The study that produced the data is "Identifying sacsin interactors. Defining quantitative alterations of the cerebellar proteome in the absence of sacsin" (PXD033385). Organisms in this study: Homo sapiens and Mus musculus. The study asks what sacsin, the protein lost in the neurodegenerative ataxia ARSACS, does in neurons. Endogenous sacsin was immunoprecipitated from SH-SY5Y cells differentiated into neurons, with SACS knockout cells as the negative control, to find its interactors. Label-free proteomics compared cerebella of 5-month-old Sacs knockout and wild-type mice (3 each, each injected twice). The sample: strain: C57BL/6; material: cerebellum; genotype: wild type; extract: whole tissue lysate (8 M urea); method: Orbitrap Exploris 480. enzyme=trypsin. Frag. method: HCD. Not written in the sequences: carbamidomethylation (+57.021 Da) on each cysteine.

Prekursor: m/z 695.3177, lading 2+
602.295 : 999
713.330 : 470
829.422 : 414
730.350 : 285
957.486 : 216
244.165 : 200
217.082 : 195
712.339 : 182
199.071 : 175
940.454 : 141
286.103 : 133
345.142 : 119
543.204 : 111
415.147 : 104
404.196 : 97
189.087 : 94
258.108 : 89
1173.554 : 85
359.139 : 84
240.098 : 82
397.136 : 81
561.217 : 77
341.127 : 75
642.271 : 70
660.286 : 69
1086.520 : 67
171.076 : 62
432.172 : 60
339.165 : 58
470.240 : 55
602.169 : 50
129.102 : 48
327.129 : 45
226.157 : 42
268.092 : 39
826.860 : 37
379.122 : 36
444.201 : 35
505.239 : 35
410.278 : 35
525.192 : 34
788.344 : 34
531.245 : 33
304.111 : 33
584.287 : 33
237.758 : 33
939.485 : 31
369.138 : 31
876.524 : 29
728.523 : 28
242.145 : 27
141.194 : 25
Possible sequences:
1. ESSEQVQPTCPK (prob. 0.99)
Modified residues: only the fixed ones; Molecular formula: C56H92N16O23S; Calculated mass: 1388.6242 Da; Error: -2.4 ppm; Explained intensity: 88%; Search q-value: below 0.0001
Annotated peaks: {"129.102": "y_1-H2O+", "189.087": "a_2+", "199.071": "b_2-H2O+", "217.082": "b_2+", "226.157": "y_2-H2O+", "240.098": "EQ-H2O internal", "244.165": "y_2+", "258.108": "EQ internal", "286.103": "b_3-H2O+", "304.111": "b_3+", "327.129": "SEQ-H2O internal", "341.127": "PTC-H2O internal", "345.142": "SEQ internal", "359.139": "PTC internal", "404.196": "y_3+", "415.147": "b_4-H2O+", "432.172": "SSEQ internal", "470.240": "y_8-H2O++", "505.239": "y_4+", "543.204": "b_5-H2O+", "561.217": "b_5+", "584.287": "y_5-H2O+", "602.295": "y_5+", "642.271": "b_6-H2O+", "660.286": "b_6+", "712.339": "y_6-H2O+", "713.330": "y_6-NH3+", "730.350": "y_6+", "788.344": "b_7+", "829.422": "y_7+", "939.485": "y_8-H2O+", "940.454": "y_8-NH3+", "957.486": "y_8+", "1086.520": "y_9+", "1173.554": "y_10+"}